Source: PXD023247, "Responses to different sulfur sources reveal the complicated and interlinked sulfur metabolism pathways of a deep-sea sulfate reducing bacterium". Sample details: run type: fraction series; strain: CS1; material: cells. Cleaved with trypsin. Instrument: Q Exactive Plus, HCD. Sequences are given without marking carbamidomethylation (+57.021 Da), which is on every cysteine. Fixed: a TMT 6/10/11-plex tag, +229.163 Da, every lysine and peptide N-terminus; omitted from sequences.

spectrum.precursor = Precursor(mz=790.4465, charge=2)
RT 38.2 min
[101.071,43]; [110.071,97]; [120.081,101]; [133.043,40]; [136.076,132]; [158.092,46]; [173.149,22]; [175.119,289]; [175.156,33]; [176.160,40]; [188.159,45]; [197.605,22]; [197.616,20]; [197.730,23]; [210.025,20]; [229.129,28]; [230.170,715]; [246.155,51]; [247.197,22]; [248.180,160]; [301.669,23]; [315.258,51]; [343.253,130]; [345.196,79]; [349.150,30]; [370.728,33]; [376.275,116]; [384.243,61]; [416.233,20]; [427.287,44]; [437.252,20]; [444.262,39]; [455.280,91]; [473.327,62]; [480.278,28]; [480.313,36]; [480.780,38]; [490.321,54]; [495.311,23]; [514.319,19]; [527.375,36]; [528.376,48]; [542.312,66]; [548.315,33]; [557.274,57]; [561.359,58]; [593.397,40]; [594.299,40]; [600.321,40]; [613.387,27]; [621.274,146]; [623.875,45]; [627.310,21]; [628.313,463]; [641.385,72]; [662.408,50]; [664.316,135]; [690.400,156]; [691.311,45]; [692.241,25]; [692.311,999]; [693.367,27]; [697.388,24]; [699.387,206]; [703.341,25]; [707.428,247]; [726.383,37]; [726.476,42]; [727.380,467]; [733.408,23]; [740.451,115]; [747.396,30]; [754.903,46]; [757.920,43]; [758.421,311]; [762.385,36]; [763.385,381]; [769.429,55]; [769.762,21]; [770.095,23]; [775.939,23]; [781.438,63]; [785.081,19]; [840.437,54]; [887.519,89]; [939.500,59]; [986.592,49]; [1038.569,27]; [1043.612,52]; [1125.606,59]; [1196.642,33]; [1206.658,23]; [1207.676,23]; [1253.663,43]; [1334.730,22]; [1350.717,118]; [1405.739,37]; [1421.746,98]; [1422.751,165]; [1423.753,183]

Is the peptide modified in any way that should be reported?
No.

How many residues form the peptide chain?
Residue count: 13.

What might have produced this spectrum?
PGASVVFVGYQAR, 0.99

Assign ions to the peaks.
101.07 is immonium Q | 120.08 is immonium F | 136.08 is immonium Y | 158.09 is y1-NH3 | 175.12 is y1 | 229.13 is y2-NH3 | 230.17 is intact tag | 246.16 is y2 | 384.24 is b2 | 427.29 is a3 | 455.28 is b3 | 514.32 is a4 | 542.31 is b4 | 594.30 is y5 | 613.39 is a5 | 641.39 is b5 | 693.37 is y6 | 740.45 is b6 | 781.44 is prec-H2O²⁺ | 840.44 is y7 | 887.52 is b7 | 939.50 is y8 | 986.59 is b8 | 1038.57 is y9 | 1043.61 is b9 | 1125.61 is y10 | 1196.64 is y11 | 1253.66 is y12 | 1334.73 is b11

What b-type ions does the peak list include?
b2, b3, b4, b5, b6, b7, b8, b9 and b11.

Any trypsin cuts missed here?
None.